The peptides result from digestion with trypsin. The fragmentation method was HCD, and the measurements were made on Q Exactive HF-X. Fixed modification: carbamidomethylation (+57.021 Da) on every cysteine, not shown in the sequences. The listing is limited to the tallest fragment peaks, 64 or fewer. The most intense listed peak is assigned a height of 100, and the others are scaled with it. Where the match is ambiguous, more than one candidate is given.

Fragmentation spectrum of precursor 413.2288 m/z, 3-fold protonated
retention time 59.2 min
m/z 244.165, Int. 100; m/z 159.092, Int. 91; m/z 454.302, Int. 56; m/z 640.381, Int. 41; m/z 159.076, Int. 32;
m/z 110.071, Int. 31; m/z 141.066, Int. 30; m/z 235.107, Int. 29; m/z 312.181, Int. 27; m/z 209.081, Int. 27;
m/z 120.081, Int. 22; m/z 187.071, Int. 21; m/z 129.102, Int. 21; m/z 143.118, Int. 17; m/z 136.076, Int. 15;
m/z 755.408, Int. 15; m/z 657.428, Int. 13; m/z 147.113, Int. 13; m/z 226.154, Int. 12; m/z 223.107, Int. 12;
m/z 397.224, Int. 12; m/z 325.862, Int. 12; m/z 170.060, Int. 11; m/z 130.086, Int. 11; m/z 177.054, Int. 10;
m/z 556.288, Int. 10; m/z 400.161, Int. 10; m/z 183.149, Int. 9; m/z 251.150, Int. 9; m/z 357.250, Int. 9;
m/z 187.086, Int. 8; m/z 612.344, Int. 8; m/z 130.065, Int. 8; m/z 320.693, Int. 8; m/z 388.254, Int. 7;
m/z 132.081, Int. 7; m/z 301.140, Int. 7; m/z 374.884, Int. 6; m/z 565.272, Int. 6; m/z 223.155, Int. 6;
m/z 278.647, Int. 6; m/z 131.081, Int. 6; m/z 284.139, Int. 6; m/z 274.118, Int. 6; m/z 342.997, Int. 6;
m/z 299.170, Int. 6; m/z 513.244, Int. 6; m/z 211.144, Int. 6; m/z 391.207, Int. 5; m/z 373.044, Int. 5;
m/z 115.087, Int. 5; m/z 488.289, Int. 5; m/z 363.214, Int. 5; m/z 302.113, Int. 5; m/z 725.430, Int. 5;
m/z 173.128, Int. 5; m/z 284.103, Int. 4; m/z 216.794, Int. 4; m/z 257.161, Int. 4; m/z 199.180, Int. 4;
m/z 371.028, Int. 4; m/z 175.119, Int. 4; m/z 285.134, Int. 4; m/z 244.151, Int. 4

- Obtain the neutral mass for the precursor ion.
  (m/z − 1.00728) × 3 = 1236.665 Da.

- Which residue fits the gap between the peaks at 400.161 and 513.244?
  Difference 113.083, in line with leucine or isoleucine (L/I) (residue mass 113.084).

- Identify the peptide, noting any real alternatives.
  DFHLLSHLQK
Probability correct: 0.99

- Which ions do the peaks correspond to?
  110.07 (Imm-H), 120.08 (Imm-F), 129.10 (y1-H2O), 130.09 (y1-NH3), 147.11 (y1), 235.11 (a2), 257.16 (y2-H2O), 325.86 (y8+++), 363.21 (y6++), 374.88 (y9+++), 388.25 (y3), 400.16 (b3), 488.29 (y8++), 513.24 (b4), 612.34 (y5), 725.43 (y6)
Probably co-isolated: ADWPLPK/2 at m/z 413.73, with 187.07 (b2), 244.17 (y2), 357.25 (y3), 454.30 (y4), 640.38 (y5), 755.41 (y6)